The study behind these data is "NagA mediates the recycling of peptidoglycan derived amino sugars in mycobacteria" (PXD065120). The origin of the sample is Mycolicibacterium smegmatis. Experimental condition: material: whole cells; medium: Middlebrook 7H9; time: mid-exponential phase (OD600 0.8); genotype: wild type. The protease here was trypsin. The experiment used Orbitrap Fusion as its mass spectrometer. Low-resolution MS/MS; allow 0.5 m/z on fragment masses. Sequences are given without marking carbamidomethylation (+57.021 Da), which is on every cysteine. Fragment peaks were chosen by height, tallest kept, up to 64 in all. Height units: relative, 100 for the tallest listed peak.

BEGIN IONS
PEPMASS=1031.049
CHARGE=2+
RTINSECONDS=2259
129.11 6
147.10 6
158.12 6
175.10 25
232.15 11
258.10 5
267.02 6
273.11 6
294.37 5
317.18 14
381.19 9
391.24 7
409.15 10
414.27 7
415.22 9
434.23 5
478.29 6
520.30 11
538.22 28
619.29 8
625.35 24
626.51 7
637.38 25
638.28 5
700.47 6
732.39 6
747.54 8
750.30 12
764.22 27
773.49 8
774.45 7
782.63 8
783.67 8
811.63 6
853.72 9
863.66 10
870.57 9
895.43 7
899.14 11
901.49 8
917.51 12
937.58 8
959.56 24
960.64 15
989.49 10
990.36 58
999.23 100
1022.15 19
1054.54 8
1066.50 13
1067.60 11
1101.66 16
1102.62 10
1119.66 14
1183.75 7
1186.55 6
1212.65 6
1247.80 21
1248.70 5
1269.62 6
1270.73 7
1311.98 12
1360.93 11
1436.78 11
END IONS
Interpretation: EAAHEVIKEHAVAVALAM(+15.99)R, probability 99%
Formula: C89H149N27O27S
Calculated monoisotopic mass: 2060.0837 Da
From protein: Adenylosuccinate lyase (purB, A0R4I6)
Neutral mass: 2060.083 Da
Residues the ladder does not order: E1-A3, A11-V12, A13-A17
Peak labels: y1-NH3 at 158.12, y1 at 175.10, a4 at 381.19, b4-H2O at 391.24, b4 at 409.15, b5-H2O at 520.30, b5 at 538.22, b6-H2O at 619.29, b6 at 637.38, b6 M+1 at 638.28, b7-H2O at 732.39, y7 at 747.54, b7 at 750.30, b17 2+ at 870.57, y16 2+ at 895.43, y9 at 917.51, b9-H2O at 989.49, b9-NH3 at 990.36, parent-H2O 2+ at 1022.15, y10 at 1054.54, y11 at 1183.75